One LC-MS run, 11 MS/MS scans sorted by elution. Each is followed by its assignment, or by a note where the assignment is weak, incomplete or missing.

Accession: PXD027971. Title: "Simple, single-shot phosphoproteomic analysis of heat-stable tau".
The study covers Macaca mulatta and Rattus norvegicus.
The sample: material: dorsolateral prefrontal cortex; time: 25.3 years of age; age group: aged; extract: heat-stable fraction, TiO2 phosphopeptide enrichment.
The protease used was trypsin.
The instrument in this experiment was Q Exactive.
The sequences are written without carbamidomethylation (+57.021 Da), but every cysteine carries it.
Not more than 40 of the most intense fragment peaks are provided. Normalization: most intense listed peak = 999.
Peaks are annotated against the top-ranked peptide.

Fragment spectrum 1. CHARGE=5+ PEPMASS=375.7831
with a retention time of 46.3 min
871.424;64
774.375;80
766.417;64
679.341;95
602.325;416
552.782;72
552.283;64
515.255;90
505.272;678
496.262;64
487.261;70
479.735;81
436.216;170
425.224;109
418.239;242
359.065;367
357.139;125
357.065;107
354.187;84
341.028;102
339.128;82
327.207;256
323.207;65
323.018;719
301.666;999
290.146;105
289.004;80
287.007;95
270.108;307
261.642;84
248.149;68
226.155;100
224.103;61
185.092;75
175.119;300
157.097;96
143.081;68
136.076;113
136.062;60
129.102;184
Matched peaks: none
Peptide call: no peptide assigned

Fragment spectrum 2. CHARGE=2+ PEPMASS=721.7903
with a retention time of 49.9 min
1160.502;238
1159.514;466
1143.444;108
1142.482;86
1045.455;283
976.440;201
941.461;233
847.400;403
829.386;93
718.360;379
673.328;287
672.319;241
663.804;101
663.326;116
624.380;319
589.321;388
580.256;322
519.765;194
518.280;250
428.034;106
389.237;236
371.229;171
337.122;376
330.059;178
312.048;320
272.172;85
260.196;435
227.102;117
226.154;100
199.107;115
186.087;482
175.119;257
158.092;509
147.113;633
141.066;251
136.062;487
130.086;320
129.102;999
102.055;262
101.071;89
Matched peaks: 147.11 [y1], 260.20 [y2], 389.24 [y3], 518.28 [y4], 589.32 [y5], 718.36 [y6], 847.40 [y7], 976.44 [y8], 1143.44 [y9], 186.09 [b2], 129.10 [y1-H2O], 130.09 [y1-NH3], 371.23 [y3-H2O], 829.39 [y7-H2O], 1045.46 [y9-H3PO4], 1159.51 [y10-H3PO4], 580.26 [y10-H3PO4^2], 158.09 [a2], 102.06 [imm. E]
Peptide call: NANS[+79.9663]Q[+0.9840]EEAEELK
Estimated confidence: probable, 90%
Close rivals: n/a
Modified residues: phosphorylation on S4 and deamidation on Q5
Residues whose order the peaks leave open: N1-A2

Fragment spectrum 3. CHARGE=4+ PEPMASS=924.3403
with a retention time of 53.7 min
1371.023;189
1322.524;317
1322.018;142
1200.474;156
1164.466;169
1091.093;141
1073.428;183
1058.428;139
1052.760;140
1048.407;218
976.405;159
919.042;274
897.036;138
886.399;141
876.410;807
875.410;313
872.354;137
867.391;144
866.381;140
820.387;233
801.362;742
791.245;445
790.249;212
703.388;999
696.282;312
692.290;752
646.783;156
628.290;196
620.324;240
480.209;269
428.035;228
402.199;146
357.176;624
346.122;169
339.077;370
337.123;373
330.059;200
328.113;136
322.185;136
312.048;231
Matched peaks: 480.21 [y4], 692.29 [y6], 820.39 [y7], 1322.52 [y11], 357.18 [b3], 628.29 [y6-CH4SO], 696.28 [y12-H3PO4^2], 328.11 [internal TED-H2O], 346.12 [internal TED]
Peptide call: NLES[+79.9663]EGKPEDEGS[+79.9663]TEDEAKS[+79.9663]DEEEKPDM[+15.9949]EGK
Estimated confidence: unlikely, 25%
Close rivals: NLESEGKPEDEGS[+79.9663]T[+79.9663]EDEAKS[+79.9663]DEEEKPDM[+15.9949]EGK [unlikely, 20%]; NLES[+79.9663]EGKPEDEGST[+79.9663]EDEAKS[+79.9663]DEEEKPDM[+15.9949]EGK [unlikely, 10%]

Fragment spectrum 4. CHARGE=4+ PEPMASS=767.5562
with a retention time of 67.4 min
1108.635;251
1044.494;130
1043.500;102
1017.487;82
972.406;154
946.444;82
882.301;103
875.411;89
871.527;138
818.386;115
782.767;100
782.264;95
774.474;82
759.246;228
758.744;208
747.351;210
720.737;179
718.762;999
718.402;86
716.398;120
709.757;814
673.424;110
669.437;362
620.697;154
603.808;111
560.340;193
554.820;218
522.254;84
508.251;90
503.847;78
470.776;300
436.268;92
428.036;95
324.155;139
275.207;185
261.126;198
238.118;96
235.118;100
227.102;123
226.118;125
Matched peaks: 275.21 [y2], 560.34 [y5], 673.42 [y6], 774.47 [y7], 871.53 [y8], 436.27 [y8^2], 603.81 [y11^2], 470.78 [y9-H3PO4^2], 1108.64 [y11-H3PO4], 554.82 [y11-H3PO4^2], 716.40 [y14-H3PO4^2], 875.41 [y16-H2O^2], 720.74 [b13-H3PO4^2], 882.30 [b16-H3PO4^2], 324.16 [internal PPE]
Peptide call: AEPHS[+79.9663]EDDSHDAS[+79.9663]PPEPAS[+79.9663]PTIGLDKK
Estimated confidence: possible, 45%
Close rivals: AEPHSEDDS[+79.9663]HDAS[+79.9663]PPEPAS[+79.9663]PTIGLDKK [unlikely, 30%]; AEPHS[+79.9663]EDDS[+79.9663]HDASPPEPAS[+79.9663]PTIGLDKK [unlikely, 5%]

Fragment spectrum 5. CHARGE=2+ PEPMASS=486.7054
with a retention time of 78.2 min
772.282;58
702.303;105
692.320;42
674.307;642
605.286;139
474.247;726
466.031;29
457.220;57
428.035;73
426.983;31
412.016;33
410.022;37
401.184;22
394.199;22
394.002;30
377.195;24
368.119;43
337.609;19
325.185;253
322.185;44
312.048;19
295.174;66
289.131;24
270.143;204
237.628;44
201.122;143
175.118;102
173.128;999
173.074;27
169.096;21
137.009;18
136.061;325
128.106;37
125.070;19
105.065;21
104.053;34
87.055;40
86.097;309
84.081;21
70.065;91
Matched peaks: 175.12 [y1], 377.20 [y3], 474.25 [y4], 237.63 [y4^2], 605.29 [y5], 772.28 [y6], 201.12 [b2], 368.12 [b3], 289.13 [y2-NH3], 457.22 [y4-NH3], 674.31 [y6-H3PO4], 394.20 [y7-H3PO4^2], 270.14 [b3-H3PO4], 401.18 [b4-H3PO4], 173.13 [a2], 169.10 [internal PA], 70.07 [imm. P], 86.10 [imm. L/I], 104.05 [imm. M]
Peptide call: SIS[+79.9663]MPAMR
Estimated confidence: confident, 99%
Close rivals: n/a
Modified residues: phosphorylation on S3
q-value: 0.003
Peptide ends: one end was not made by the enzyme
Residues whose order the peaks leave open: S1-I2, A6-M7

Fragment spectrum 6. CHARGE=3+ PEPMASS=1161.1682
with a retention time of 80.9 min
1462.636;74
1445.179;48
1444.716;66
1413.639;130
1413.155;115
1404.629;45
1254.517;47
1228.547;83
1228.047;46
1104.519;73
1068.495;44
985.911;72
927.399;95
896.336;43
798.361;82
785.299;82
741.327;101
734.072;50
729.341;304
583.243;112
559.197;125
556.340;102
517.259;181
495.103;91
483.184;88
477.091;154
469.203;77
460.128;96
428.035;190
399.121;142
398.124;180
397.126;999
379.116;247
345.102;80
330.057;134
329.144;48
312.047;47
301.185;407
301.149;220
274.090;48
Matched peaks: 301.19 [y3], 517.26 [y5], 729.34 [y7], 1228.05 [y24^2], 329.14 [b4], 559.20 [b6], 785.30 [b8], 798.36 [y8-H2O], 927.40 [y9-H2O], 1404.63 [y27-H2O^2], 1413.16 [y28-H3PO4^2], 301.15 [a4], 469.20 [internal PENQ], 583.24 [internal PENQN], 1228.55 [y24^2 13C]
Peptide call: GGDVDDPENQNS[+79.9663]ALVDTDASGGLTKESPDTN[+0.9840]GPK
Estimated confidence: possible, 60%
Close rivals: n/a

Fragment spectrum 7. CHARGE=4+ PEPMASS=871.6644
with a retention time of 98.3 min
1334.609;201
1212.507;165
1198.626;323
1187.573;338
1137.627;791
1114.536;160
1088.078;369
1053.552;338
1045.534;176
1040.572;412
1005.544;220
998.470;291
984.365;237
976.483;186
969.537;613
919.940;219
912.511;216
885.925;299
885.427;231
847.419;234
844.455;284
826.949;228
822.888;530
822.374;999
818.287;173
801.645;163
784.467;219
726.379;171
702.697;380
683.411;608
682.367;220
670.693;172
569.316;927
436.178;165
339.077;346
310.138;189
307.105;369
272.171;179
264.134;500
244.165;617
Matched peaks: 244.17 [y2], 683.41 [y7], 784.47 [y8], 912.51 [y10], 969.54 [y11], 1040.57 [y12], 1137.63 [y13], 569.32 [y13^2], 682.37 [y15^2], 310.14 [internal PPD]
Peptide call: SPSPPDGS[+79.9663]PAATPEIRVNHEPEPAGGATPGATLPK with an M+1 precursor
Estimated confidence: unlikely, 15%
Close rivals: SPSPPDGSPAAT[+79.9663]PEIRVN[+0.9840]HEPEPAGGATPGATLPK [unlikely, 10%]; S[+79.9663]PSPPDGSPAATPEIRVNHEPEPAGGATPGATLPK with an M+1 precursor [unlikely, 10%]; SPS[+79.9663]PPDGSPAATPEIRVNHEPEPAGGATPGATLPK with an M+1 precursor [unlikely, 10%]

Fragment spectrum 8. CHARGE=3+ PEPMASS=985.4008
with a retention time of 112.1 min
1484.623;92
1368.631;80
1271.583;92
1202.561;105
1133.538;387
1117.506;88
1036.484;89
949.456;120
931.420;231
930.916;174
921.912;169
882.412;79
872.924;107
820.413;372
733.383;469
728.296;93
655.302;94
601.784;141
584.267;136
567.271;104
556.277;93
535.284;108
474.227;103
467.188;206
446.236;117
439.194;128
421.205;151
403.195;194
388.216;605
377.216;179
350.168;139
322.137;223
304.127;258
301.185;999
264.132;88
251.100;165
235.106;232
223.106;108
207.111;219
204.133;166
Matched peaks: 204.13 [y2], 301.19 [y3], 388.22 [y4], 535.28 [y5], 733.38 [y7], 820.41 [y8], 949.46 [y9], 1036.48 [y10], 1133.54 [y11], 567.27 [y11^2], 1484.62 [y14], 235.11 [b2], 322.14 [b3], 584.27 [b5], 655.30 [b6], 1202.56 [y12-H3PO4], 601.78 [y12-H3PO4^2], 930.92 [y18-H3PO4^2], 304.13 [b3-H2O], 467.19 [b4-H2O], 207.11 [a2], 223.11 [internal YS-CO], 251.10 [internal YS], 350.17 [internal SYV], 421.21 [internal SYVA], 931.42 [y18-H3PO4^2 13C]
Peptide call: AYSYVASSS[+79.9663]PPLS[+79.9663]PSS[+79.9663]PSESPTFSPGK
Estimated confidence: likely, 65%
Close rivals: AYSYVASS[+79.9663]SPPLS[+79.9663]PSS[+79.9663]PSESPTFSPGK [unlikely, 15%]; AYSYVAS[+79.9663]SSPPLS[+79.9663]PSS[+79.9663]PSESPTFSPGK [unlikely, 15%]

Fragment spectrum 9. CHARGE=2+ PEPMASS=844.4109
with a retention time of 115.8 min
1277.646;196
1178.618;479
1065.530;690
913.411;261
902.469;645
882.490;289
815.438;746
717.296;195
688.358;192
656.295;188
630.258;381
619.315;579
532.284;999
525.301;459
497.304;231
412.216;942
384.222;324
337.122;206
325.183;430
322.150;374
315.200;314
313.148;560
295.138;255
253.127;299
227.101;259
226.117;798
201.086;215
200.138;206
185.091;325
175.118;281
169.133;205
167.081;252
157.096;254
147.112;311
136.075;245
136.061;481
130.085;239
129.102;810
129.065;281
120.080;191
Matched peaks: 253.13 [y2], 630.26 [y5], 717.30 [y6], 913.41 [y8], 185.09 [b2], 313.15 [b3], 412.22 [b4], 525.30 [b5], 688.36 [b6], 322.15 [y3-H3PO4], 532.28 [y5-H3PO4], 619.32 [y6-H3PO4], 815.44 [y8-H3PO4], 902.47 [y9-H3PO4], 1065.53 [y10-H3PO4], 1178.62 [y11-H3PO4], 167.08 [b2-H2O], 295.14 [b3-H2O], 157.10 [a2], 384.22 [a4], 497.30 [a5], 226.12 [internal PQ], 325.18 [internal PQV], 136.08 [imm. Y]
Peptide call: SPQVLYSPVSPLS[+79.9663]PH
Estimated confidence: confident, 99%
Close rivals: n/a
Modified residues: phosphorylation on S13
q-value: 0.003
Peptide ends: one end was not made by the enzyme
Residues whose order the peaks leave open: S1-P2, P8-V9, P11-S13, P14-H15

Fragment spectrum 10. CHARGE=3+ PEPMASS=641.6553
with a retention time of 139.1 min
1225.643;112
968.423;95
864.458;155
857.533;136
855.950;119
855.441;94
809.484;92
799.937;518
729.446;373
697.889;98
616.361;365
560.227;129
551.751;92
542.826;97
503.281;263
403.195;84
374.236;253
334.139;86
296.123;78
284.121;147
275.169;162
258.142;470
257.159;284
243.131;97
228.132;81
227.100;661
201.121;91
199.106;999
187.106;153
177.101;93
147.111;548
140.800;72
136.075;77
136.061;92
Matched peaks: 147.11 [y1], 275.17 [y2], 374.24 [y3], 503.28 [y4], 616.36 [y5], 729.45 [y6], 857.53 [y7], 227.10 [b2], 284.12 [b3], 560.23 [b5], 257.16 [y2-H2O], 258.14 [y2-NH3], 697.89 [y12-H3PO4^2], 799.94 [y14-H3PO4^2], 864.46 [y15-H3PO4^2], 968.42 [b9-H3PO4], 199.11 [a2], 228.13 [internal VQ], 243.13 [internal EI], 334.14 [internal EGF]
Peptide call: PEGFEIS[+79.9663]PEKIIEVQK
Estimated confidence: confident, 99%
Close rivals: n/a
Modified residues: phosphorylation on S7
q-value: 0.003
Peptide ends: one end was not made by the enzyme
Residues whose order the peaks leave open: P1-E2, F4-E5, I6-E9

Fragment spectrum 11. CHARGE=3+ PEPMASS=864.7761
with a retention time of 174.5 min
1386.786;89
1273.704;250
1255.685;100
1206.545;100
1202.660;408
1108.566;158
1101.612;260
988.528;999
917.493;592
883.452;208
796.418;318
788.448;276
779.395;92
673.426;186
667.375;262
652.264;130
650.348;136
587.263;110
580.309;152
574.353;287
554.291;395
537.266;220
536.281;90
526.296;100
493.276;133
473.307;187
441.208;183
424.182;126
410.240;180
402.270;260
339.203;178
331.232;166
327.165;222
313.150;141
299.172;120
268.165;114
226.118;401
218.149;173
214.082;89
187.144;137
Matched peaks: 218.15 [y2], 331.23 [y3], 402.27 [y4], 473.31 [y5], 574.35 [y6], 673.43 [y7], 788.45 [y8], 917.49 [y9], 988.53 [y10], 1101.61 [y11], 1202.66 [y12], 1273.70 [y13], 1386.79 [y14], 652.26 [b6], 1206.55 [b11], 1255.69 [y13-H2O], 214.08 [b3-H3PO4], 327.17 [b4-H3PO4], 441.21 [b5-H3PO4], 554.29 [b6-H3PO4], 667.38 [b7-H3PO4], 796.42 [b8-H3PO4], 883.45 [b9-H3PO4], 1108.57 [b11-H3PO4], 226.12 [internal PQ], 313.15 [internal SPQ], 339.20 [internal PQL], 410.24 [internal PQLA]
Peptide call: S[+79.9663]GSINLLESPQLATLAEDVTAALAK
Estimated confidence: possible, 50%
Close rivals: SGS[+79.9663]INLLESPQLATLAEDVTAALAK [possible, 45%]